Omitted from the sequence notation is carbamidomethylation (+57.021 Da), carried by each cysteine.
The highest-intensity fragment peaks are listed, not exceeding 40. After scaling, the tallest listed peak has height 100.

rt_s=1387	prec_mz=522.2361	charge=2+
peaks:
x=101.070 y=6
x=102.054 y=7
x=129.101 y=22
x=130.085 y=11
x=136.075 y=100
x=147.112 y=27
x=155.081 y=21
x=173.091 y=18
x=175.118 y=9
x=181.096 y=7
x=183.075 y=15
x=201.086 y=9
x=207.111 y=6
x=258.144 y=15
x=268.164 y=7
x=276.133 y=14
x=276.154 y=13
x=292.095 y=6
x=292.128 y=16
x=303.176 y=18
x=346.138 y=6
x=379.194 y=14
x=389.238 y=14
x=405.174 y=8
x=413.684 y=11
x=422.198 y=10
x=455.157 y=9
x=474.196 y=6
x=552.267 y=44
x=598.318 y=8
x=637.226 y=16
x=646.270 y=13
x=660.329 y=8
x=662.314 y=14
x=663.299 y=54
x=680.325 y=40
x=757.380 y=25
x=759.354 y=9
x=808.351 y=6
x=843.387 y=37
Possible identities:
1. EAYQM[Dioxidation]LEK, probability 0.90
Monoisotopic mass: 1042.4641 Da
Precursor error: -6.2 ppm
Share of listed intensity explained: 75%
Backbone bonds with an ion: 6 of 7
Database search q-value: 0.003
Measured neutral mass: 1042.458 Da
Order not shown by the fragments: E1-A2
Peak assignments:
  147.112 y1
  276.154 y2
  389.238 y3
  552.267 y4
  680.325 y5
  843.387 y6
  422.198 y6++
  201.086 b2
  129.101 y1-H2O
  130.085 y1-NH3
  258.144 y2-H2O
  662.314 y5-H2O
  663.299 y5-NH3
  413.684 y6-NH3++
  183.075 b2-H2O
  346.138 b3-H2O
  474.196 b4-H2O
  637.226 b5-H2O
  102.054 a1
  173.091 a2
  292.095 int. QM[Dioxidation]
  292.128 int. YQ
  455.157 int. YQM[Dioxidation]
  101.070 imm Q
  136.075 imm Y

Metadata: Sample species: Flavobacterium johnsoniae UW101. Experimental condition: strain: UW101; material: soluble fraction; extract: SDS-PAGE gel bands, trypsin digest. Proteolysis: trypsin. Measurements were performed with Orbitrap Fusion Lumos as the instrument.